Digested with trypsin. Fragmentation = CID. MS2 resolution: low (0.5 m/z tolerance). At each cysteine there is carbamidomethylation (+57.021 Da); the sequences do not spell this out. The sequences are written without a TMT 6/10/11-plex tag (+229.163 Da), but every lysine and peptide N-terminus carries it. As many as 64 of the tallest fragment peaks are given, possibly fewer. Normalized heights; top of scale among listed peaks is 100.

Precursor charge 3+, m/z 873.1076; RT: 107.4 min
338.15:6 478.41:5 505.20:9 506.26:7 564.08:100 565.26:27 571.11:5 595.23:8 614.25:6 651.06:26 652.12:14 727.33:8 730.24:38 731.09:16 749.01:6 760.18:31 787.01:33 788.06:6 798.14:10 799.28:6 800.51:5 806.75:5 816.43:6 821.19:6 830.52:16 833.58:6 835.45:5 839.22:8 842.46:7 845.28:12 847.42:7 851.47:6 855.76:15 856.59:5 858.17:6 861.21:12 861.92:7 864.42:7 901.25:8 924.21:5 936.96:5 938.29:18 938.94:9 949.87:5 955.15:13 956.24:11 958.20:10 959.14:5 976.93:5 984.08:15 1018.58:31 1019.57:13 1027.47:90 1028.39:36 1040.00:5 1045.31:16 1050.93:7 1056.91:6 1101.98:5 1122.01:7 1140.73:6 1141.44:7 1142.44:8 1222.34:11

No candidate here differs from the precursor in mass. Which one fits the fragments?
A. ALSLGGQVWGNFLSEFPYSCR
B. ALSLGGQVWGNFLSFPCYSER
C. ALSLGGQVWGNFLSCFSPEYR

ALSLGGQVWGNFLSCFSPEYR, listed as C.

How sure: 0.99
Fragment ions:
* 338.15 = y2
* 564.08 = y4
* 651.06 = y5
* 798.14 = y6
* 958.20 = y7
* 1045.31 = y8
* 614.25 = b4
* 955.15 = b8
* 1141.44 = b9
* 730.24 = b12++
* 787.01 = b13++
* 830.52 = b14++
* 984.08 = b16++
* 1027.47 = b17++
* 1222.34 = b20++
* 839.22 = b7-NH3
* 938.29 = b8-NH3
* 1018.58 = b17-H2O++
* 565.26 = y4 13C
* 652.12 = y5 13C
* 799.28 = y6 13C
* 959.14 = y7 13C